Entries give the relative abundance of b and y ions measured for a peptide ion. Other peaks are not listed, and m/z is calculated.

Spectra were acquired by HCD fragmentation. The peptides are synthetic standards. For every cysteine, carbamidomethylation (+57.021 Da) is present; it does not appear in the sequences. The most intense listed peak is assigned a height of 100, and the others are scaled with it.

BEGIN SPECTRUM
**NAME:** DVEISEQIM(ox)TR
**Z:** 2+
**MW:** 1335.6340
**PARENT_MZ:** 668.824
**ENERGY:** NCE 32
m/z | rel_int % | Ion
---: | ---: | ---:
175.119 | 8 | y(1)
215.103 | 100 | b(2)
276.167 | 10 | y(2)
344.145 | 88 | b(3)
423.202 | 21 | y(3)
457.229 | 6 | b(4)
536.286 | 23 | y(4)
544.261 | 3 | b(5)
664.345 | 26 | y(5)
793.387 | 24 | y(6)
880.419 | 98 | y(7)
993.503 | 29 | y(8)
1122.546 | 16 | y(9)
END SPECTRUM

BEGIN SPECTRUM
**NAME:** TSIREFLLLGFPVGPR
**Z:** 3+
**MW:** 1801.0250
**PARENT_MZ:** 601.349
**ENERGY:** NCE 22
m/z | rel_int % | Ion
---: | ---: | ---:
263.161 | 43 | y(5)^2+
329.193 | 7 | y(3)
336.695 | 9 | y(6)^2+
421.748 | 14 | y(8)^2+
424.237 | 9 | b(7)^2+
480.779 | 30 | b(8)^2+
525.314 | 100 | y(5)
537.321 | 24 | b(9)^2+
565.832 | 24 | b(10)^2+
587.315 | 8 | b(5)
639.366 | 11 | b(11)^2+
672.383 | 18 | y(6)
729.404 | 85 | y(7)
842.488 | 23 | y(8)
847.467 | 31 | b(7)
960.551 | 55 | b(8)
1073.635 | 8 | b(9)
1130.657 | 21 | b(10)
1277.725 | 8 | b(11)
END SPECTRUM

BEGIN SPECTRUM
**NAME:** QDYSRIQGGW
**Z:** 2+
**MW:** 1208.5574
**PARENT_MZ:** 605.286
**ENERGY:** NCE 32
m/z | rel_int % | Ion
---: | ---: | ---:
205.097 | 100 | y(1)
244.093 | 22 | b(2)
262.119 | 50 | y(2)
319.140 | 17 | y(3)
407.156 | 5 | b(3)
447.199 | 8 | y(4)
474.730 | 2 | b(8)^2+
503.241 | 23 | b(9)^2+
560.283 | 2 | y(5)
650.289 | 13 | b(5)
716.384 | 15 | y(6)
763.373 | 19 | b(6)
803.416 | 56 | y(7)
891.432 | 24 | b(7)
948.453 | 10 | b(8)
966.479 | 92 | y(8)
1005.475 | 25 | b(9)
1081.506 | 42 | y(9)
END SPECTRUM

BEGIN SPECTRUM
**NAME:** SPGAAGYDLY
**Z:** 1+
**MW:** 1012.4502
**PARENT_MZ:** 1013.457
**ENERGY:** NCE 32
m/z | rel_int % | Ion
---: | ---: | ---:
182.081 | 5 | y(1)
185.092 | 21 | b(2)
242.114 | 66 | b(3)
295.165 | 12 | y(2)
313.151 | 94 | b(4)
384.188 | 91 | b(5)
410.192 | 6 | y(3)
441.209 | 47 | b(6)
573.255 | 4 | y(4)
604.273 | 41 | b(7)
630.277 | 6 | y(5)
719.299 | 100 | b(8)
772.351 | 2 | y(7)
832.384 | 30 | b(9)
926.425 | 25 | y(9)
END SPECTRUM

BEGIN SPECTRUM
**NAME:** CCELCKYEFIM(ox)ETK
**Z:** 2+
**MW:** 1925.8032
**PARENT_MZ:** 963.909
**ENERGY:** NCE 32
m/z | rel_int % | Ion
---: | ---: | ---:
147.113 | 20 | y(1)
248.160 | 62 | y(2)
321.069 | 45 | b(2)
450.111 | 100 | b(3)
524.238 | 33 | y(4)
563.195 | 32 | b(4)
572.217 | 10 | b(8)^2+
637.323 | 11 | y(5)
723.226 | 10 | b(5)
784.391 | 21 | y(6)
1076.497 | 17 | y(8)
1143.427 | 19 | b(8)
1364.622 | 17 | y(10)
END SPECTRUM

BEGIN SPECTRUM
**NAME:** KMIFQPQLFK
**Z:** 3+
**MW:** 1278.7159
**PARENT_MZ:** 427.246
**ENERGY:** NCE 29
m/z | rel_int % | Ion
---: | ---: | ---:
147.113 | 41 | y(1)
294.181 | 35 | y(2)
316.692 | 32 | y(5)^2+
373.227 | 48 | b(3)
407.265 | 39 | y(3)
520.295 | 69 | b(4)
535.324 | 9 | y(4)
632.377 | 100 | y(5)
648.354 | 9 | b(5)
END SPECTRUM